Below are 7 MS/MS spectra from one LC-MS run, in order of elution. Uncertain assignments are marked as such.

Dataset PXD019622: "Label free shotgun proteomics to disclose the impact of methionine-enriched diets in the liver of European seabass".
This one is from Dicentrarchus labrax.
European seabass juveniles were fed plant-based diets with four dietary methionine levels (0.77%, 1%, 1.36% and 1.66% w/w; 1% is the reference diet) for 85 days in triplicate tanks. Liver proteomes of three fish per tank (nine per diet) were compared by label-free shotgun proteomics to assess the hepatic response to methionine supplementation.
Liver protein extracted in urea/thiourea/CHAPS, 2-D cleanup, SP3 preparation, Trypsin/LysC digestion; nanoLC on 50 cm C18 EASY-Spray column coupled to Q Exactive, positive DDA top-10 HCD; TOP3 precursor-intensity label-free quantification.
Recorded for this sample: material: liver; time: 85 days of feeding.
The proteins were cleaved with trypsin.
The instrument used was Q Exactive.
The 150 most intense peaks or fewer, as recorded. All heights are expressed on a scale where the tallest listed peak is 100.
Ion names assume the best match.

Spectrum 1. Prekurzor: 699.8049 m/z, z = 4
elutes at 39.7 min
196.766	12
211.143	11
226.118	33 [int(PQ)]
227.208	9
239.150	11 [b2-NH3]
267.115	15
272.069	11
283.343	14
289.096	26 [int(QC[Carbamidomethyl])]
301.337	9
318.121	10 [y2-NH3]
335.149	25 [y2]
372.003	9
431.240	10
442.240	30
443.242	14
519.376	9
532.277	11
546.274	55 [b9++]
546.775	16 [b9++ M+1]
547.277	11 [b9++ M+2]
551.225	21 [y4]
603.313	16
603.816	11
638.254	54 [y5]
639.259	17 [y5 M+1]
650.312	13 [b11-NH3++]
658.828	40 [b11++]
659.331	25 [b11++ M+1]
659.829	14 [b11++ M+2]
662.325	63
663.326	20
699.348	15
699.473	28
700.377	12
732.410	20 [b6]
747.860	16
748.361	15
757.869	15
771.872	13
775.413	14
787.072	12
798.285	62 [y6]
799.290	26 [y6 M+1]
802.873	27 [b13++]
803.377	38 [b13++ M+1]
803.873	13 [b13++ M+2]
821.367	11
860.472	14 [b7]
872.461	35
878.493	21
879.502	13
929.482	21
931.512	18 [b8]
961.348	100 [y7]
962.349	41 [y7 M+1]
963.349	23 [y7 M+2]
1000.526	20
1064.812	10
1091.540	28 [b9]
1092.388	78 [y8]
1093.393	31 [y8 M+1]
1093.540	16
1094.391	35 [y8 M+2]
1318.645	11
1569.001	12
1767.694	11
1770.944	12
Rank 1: VRPELHQAC[Carbamidomethyl]PQC[Carbamidomethyl]QVMYC[Carbamidomethyl]SSEC[Carbamidomethyl]R with an M+1 precursor [high, 99%]

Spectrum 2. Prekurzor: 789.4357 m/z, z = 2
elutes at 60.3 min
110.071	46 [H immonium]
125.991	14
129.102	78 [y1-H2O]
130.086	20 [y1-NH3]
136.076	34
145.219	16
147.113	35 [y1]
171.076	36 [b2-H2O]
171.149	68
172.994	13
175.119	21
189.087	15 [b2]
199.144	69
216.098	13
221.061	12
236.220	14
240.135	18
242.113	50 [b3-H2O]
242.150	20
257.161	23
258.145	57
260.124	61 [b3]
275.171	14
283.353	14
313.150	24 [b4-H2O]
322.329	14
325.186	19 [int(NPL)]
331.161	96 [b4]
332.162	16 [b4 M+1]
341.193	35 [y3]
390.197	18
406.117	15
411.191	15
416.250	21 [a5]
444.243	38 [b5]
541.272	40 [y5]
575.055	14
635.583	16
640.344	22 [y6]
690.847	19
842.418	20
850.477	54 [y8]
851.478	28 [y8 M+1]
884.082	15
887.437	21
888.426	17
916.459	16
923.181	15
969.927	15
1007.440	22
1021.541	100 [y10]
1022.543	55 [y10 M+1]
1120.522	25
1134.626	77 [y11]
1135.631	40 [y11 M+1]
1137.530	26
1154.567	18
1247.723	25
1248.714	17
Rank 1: TSAAILGNPLVAEHGK [high, 99%]
Taxon: Dicentrarchus labrax

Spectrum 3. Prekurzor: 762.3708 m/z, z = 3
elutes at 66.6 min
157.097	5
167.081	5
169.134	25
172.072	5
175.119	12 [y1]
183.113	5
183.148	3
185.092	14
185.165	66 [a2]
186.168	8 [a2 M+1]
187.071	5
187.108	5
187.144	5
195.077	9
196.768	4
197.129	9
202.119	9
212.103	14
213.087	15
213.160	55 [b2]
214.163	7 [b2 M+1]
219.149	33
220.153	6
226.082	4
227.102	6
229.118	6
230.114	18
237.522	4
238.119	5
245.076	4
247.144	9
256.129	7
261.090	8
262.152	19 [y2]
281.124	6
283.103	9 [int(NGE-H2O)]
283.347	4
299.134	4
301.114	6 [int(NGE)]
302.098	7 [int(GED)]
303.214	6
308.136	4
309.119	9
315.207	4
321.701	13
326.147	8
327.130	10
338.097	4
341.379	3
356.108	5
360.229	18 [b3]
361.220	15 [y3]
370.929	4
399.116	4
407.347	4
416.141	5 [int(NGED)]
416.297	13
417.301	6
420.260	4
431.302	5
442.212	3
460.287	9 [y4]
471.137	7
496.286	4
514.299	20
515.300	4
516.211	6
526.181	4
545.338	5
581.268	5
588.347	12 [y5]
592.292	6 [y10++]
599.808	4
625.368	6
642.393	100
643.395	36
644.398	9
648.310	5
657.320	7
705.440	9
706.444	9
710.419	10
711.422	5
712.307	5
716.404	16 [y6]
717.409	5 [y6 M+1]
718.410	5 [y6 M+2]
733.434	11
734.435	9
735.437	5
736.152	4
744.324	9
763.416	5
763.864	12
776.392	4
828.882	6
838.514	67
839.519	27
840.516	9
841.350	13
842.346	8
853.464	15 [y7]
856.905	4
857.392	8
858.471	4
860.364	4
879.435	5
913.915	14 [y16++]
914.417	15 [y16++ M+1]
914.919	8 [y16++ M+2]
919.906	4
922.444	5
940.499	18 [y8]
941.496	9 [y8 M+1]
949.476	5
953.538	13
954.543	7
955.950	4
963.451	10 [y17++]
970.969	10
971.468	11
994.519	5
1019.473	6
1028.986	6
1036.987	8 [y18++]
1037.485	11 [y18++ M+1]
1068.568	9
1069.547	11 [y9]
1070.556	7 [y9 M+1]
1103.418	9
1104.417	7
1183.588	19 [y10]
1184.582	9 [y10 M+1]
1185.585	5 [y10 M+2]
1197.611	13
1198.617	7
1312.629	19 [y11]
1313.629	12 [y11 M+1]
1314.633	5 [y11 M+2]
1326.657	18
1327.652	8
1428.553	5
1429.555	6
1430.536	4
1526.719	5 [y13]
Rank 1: LVFVNGEDVENESHQQVVSR [fairly high, 90%]
Taxon: Dicentrarchus labrax

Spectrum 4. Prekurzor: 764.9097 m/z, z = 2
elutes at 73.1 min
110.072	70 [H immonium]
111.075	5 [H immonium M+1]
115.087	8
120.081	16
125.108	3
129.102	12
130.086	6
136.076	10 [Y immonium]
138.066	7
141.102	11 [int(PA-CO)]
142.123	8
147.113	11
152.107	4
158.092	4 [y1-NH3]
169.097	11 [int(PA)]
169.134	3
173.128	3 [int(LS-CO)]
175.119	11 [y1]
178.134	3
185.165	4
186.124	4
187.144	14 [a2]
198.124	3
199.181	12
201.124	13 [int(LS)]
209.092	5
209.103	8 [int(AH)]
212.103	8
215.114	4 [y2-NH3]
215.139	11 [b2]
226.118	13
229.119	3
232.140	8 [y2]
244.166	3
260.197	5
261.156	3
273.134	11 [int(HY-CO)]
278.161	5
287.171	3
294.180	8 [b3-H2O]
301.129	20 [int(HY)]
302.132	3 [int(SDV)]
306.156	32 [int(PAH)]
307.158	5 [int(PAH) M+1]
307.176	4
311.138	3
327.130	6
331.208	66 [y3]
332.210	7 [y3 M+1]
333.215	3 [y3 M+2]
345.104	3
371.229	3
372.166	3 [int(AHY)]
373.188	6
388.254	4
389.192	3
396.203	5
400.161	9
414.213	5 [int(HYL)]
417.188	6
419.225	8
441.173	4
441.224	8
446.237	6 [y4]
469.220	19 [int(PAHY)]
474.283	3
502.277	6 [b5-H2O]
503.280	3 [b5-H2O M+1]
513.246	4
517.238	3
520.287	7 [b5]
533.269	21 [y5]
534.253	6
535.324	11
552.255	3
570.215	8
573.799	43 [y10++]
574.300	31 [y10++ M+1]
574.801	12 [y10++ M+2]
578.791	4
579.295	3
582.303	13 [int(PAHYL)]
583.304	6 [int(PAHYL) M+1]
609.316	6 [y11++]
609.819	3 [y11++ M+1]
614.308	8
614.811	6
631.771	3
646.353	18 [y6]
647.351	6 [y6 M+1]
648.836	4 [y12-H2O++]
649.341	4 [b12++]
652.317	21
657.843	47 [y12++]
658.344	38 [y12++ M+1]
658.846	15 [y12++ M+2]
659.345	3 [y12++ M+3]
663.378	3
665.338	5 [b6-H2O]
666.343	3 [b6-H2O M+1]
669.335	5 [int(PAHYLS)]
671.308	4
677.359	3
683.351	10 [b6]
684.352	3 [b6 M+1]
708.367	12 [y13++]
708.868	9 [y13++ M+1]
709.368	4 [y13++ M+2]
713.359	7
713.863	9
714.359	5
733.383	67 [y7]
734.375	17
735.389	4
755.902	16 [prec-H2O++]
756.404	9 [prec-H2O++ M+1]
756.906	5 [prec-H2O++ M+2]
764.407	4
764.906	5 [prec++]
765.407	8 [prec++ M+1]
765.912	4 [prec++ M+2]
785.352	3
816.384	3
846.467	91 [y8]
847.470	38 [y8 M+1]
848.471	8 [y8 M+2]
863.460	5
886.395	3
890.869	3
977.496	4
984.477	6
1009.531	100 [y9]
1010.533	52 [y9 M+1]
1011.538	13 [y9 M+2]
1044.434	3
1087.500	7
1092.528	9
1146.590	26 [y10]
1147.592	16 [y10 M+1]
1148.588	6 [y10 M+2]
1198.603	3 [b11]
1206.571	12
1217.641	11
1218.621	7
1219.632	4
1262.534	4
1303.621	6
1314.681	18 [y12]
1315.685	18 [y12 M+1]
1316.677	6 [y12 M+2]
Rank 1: LTPAHYLSLSDVGR [high, 99%]
Taxon: Dicentrarchus labrax

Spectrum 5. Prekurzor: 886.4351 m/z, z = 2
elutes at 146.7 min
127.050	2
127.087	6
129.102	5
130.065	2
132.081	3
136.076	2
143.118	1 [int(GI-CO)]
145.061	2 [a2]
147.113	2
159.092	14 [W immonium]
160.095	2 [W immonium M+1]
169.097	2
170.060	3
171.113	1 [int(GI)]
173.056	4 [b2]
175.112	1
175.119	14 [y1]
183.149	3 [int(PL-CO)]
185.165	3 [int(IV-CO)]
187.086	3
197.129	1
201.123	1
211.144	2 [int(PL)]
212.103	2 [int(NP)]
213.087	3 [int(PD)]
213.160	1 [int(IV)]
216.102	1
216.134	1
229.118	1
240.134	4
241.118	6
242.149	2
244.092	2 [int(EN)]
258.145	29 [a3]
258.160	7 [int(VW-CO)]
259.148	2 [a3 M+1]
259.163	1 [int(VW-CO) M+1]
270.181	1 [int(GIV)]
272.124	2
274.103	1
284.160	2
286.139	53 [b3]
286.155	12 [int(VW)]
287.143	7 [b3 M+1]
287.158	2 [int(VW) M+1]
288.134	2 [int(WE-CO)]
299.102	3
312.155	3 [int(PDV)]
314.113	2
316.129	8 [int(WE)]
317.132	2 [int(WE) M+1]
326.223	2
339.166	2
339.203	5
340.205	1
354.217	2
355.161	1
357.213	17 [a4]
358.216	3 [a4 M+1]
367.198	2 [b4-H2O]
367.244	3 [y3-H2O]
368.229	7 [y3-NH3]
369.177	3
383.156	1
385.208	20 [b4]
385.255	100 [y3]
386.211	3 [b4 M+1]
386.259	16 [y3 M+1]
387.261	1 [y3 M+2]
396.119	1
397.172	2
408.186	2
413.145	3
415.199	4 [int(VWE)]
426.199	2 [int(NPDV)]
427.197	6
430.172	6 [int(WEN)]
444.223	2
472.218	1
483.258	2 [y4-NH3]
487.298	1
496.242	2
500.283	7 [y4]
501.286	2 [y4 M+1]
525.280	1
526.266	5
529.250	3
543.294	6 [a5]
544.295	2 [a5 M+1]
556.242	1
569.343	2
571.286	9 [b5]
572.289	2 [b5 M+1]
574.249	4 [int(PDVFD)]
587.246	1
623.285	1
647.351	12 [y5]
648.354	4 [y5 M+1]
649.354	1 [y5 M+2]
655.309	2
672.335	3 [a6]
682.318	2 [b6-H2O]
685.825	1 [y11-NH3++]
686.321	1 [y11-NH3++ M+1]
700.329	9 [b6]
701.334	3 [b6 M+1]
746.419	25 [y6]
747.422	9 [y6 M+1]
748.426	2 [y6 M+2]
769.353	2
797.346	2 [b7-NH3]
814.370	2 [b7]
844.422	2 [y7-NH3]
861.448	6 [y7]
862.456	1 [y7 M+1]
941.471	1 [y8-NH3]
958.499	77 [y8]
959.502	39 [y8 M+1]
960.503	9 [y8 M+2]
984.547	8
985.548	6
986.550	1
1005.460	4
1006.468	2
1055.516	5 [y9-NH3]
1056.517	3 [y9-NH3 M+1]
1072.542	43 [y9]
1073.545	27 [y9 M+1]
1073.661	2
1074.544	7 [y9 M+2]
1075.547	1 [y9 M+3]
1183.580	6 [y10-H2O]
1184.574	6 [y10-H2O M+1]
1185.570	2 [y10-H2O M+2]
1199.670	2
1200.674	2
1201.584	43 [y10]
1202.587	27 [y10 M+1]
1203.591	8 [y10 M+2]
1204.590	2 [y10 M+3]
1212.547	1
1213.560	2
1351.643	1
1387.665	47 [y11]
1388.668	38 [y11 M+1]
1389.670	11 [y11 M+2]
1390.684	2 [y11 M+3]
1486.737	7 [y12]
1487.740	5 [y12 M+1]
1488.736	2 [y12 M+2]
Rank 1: N[Deamidated]GIVWENPDVFDPLR [high, 98%]

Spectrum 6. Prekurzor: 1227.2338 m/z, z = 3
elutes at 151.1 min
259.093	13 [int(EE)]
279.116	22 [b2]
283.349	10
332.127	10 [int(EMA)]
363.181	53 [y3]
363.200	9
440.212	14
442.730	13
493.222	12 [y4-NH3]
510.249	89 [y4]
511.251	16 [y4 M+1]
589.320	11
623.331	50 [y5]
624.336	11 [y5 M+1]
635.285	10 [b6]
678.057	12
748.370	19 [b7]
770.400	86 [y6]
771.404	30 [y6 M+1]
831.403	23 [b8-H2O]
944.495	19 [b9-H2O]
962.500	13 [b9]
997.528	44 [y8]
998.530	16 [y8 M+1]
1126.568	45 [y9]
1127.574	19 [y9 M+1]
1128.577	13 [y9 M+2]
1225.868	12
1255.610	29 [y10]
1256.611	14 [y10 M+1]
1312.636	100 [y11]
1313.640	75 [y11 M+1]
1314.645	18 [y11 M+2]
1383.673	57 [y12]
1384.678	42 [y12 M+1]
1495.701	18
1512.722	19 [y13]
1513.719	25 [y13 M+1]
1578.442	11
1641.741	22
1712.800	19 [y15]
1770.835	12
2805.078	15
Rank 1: FMLN[Deamidated]GALTIGTMDGANVEMAEEAGEENLFIFGMR [fairly high, 85%]

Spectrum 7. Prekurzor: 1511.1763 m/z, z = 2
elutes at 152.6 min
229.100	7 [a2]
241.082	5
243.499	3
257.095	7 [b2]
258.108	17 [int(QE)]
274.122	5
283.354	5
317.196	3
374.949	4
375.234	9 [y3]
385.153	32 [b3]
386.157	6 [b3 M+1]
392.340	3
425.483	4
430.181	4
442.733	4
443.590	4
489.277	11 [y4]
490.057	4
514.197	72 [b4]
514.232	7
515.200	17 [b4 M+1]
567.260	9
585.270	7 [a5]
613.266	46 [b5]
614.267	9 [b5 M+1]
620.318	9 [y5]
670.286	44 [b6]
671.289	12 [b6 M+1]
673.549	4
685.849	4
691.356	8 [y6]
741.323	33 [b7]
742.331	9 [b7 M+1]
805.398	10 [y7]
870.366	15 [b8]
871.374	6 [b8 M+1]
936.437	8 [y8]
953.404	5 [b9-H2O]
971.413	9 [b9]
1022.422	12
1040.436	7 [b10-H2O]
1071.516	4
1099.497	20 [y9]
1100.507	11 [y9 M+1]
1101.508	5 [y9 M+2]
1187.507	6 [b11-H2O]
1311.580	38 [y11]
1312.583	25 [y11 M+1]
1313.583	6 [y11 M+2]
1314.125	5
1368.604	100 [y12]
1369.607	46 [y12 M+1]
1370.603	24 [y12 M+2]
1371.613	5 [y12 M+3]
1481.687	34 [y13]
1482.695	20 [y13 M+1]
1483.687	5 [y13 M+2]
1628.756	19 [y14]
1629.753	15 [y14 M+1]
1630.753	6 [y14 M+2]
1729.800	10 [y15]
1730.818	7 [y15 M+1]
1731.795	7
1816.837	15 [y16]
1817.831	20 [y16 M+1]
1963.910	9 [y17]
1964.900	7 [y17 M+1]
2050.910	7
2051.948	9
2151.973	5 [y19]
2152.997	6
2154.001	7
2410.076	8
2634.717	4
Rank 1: C[Pyro-carbamidomethyl]LQEVGAETSFSTFLGPDYMNAMNSLR [medium, 75%]